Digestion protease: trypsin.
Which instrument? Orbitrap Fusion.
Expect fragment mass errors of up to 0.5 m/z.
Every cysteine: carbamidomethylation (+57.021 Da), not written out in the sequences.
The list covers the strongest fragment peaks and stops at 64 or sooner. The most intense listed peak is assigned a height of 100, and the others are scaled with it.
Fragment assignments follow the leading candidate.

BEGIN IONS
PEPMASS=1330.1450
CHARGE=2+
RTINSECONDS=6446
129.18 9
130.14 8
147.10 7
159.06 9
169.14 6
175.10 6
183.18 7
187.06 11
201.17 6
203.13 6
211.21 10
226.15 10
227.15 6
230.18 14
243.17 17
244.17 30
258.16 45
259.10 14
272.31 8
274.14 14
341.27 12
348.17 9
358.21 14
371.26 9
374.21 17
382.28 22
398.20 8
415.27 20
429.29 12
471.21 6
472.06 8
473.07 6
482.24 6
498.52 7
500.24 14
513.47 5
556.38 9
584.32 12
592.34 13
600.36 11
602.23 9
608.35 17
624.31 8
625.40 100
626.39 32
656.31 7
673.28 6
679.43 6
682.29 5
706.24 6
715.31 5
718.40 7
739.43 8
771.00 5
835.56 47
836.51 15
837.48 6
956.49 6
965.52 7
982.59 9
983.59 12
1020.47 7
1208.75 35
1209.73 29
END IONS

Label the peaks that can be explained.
{"y1": 147.10, "y2": 244.17, "y3": 358.21, "y4": 415.27, "y6": 625.40, "y8": 835.56, "y9": 982.59, "y11": 1208.75, "b2": 258.16, "b3": 371.26, "b4": 500.24, "b6": 718.40, "y1-H2O": 129.18, "y2-H2O": 226.15, "y3-NH3": 341.27, "y4-NH3": 398.20, "y6-NH3": 608.35, "y9-NH3": 965.52, "b4-H2O": 482.24, "a2": 230.18, "imm W": 159.06, "y6 13C": 626.39, "y8 13C": 836.51, "y11 13C": 1209.73}

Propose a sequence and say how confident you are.
AWIEFAEDNNGGFPEFPLPLGNPK
Confidence in the match: 99%

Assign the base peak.
That's y6 at m/z 625.40, in other words the last 6 residues (PLGNPK), charge 1+.

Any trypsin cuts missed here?
Missed cleavages: none.

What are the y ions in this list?
y1, y2, y3, y4, y6, y8, y9 and y11.